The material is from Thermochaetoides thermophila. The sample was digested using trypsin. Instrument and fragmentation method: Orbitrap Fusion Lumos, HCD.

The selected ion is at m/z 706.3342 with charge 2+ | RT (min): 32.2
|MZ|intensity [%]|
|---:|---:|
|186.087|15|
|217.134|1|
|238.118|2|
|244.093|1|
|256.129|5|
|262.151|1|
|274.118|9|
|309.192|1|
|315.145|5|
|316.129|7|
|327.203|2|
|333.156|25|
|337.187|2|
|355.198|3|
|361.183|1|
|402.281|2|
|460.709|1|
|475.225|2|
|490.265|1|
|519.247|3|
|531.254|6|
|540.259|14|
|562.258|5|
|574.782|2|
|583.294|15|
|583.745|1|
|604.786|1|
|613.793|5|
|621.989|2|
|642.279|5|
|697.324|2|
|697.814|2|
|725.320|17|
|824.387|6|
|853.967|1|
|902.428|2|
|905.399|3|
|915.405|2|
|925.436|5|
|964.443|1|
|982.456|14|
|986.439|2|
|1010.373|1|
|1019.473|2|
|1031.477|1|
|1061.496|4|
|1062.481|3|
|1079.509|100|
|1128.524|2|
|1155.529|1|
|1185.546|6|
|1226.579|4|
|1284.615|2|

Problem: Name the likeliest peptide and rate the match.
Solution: NAFPGTVYSNADR
ID confidence: high
Alternative assignments: none close

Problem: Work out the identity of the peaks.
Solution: 1079.509 is y10; 333.156 is b3; 725.320 is y6; 186.087 is b2; 982.456 is y9; 540.259 is y10^2; 316.129 is b3-17; 824.387 is y7; 531.254 is y10-18^2; 562.258 is y5; 315.145 is b3-18; 925.436 is y8; 256.129 is internal PGT; 613.793 is y11^2; 1226.579 is y11; 1061.496 is y10-18; 1062.481 is y10-17; 355.198 is internal PGTV; 697.814 is p-17^2; 238.118 is internal PGT-18; 475.225 is y4; 697.324 is p-18^2; 361.183 is y3; 604.786 is y11-18^2; 964.443 is y9-18